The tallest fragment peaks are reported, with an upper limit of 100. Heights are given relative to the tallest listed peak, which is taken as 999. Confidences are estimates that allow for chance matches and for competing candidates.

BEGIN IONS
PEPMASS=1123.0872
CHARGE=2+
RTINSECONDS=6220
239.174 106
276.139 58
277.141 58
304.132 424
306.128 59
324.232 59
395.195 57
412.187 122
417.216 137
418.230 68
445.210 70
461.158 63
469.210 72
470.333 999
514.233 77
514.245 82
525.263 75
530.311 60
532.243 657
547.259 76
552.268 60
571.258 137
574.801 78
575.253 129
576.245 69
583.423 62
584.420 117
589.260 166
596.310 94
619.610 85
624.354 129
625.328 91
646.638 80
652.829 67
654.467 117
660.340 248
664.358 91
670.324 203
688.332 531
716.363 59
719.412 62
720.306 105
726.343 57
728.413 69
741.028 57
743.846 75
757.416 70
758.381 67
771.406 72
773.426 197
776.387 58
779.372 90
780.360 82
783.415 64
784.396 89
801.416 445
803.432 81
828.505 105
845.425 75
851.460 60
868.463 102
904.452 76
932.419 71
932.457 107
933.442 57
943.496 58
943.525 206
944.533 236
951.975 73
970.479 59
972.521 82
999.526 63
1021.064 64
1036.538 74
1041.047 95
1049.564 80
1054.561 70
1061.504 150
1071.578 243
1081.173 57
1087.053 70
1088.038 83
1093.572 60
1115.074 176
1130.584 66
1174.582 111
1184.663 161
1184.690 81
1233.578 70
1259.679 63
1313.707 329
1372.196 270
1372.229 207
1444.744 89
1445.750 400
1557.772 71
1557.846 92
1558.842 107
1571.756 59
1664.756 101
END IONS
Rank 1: M[Oxidation]GVLDGVLMELQDC[Propionamide]ALPLLK
Posterior probability: 99%
Modified residues: oxidation on M1 and propionamide on C14; Molecular formula: C98H169N23O30S3; Intensity explained: 54%; Cleavages seen: 15 of 19; Source protein: Malate dehydrogenase, cytoplasmic (MDH1, P40925); Neutral mass: 2244.160 Da; Peptide ends: one end was not made by the enzyme; Residues the ladder does not order: C14-A15, P17-K20
Peak assignments:
- a3+, 276.14
- b3+, 304.13
- b4+, 417.22
- y4+, 470.33
- b5-H2O+, 514.23
- b6-CH4SO+, 525.26
- b5+, 532.24
- b6-H2O+, 571.26
- y5+, 583.42
- b6+, 589.26
- a7+, 660.34
- b7-H2O+, 670.32
- b7+, 688.33
- a8+, 773.43
- b8-H2O+, 783.42
- b8+, 801.42
- y7+, 828.51
- b9-CH4SO+, 868.46
- b9+, 932.46
- y8+, 943.53
- y8+ isotope, 944.53
- y18++, 1021.06
- y19-NH3++, 1041.05
- y19++, 1049.56
- y9-NH3+, 1054.56
- b10+, 1061.50
- y9+, 1071.58
- b11+, 1174.58
- y10+, 1184.66
- y11+, 1313.71
- y12+, 1444.74
- y13+, 1557.85
- y13+ isotope, 1558.84

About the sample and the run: The sample analysed here came from Homo sapiens. Experimental condition: material: cerebral cortex; clinical group: chronic traumatic encephalopathy; extract: sarkosyl-insoluble fraction. Protease used: trypsin. The instrument used was timsTOF Pro.